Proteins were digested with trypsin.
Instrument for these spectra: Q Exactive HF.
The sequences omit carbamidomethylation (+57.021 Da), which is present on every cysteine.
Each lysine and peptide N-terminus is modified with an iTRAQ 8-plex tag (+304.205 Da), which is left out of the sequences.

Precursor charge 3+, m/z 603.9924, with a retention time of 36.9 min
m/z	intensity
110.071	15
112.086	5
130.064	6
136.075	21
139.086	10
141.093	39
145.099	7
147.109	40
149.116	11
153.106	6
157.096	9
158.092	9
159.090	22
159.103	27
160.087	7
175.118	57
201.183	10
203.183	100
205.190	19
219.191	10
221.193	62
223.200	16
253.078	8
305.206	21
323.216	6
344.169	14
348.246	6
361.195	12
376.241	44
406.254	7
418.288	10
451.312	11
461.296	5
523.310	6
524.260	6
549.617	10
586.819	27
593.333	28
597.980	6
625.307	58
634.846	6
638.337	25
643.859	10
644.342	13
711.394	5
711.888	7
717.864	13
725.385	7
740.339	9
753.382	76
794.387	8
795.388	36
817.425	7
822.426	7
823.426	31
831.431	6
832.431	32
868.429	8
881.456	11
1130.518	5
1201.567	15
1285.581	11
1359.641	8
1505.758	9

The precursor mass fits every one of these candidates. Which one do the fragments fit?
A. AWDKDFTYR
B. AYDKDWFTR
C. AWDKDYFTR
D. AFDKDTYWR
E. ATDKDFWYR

D
Matched b and y ions: 2 for A, 2 for B, 2 for C, 13 for D and 4 for E.

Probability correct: 0.99
Peaks accounted for:
- 112.086: immonium R-17
- 136.075: immonium Y
- 158.092: y1-17
- 159.090: immonium W
- 175.118: y1
- 344.169: y2-17
- 348.246: a1
- 361.195: y2
- 376.241: b1
- 523.310: b2
- 524.260: y3
- 586.819: y6(2+)
- 593.333: b5(2+)
- 597.980: precursor-18(3+)
- 625.307: y4
- 634.846: b6-18(2+)
- 638.337: b3
- 643.859: b6(2+)
- 644.342: y7(2+)
- 717.864: y8(2+)
- 725.385: b7(2+)
- 740.339: y5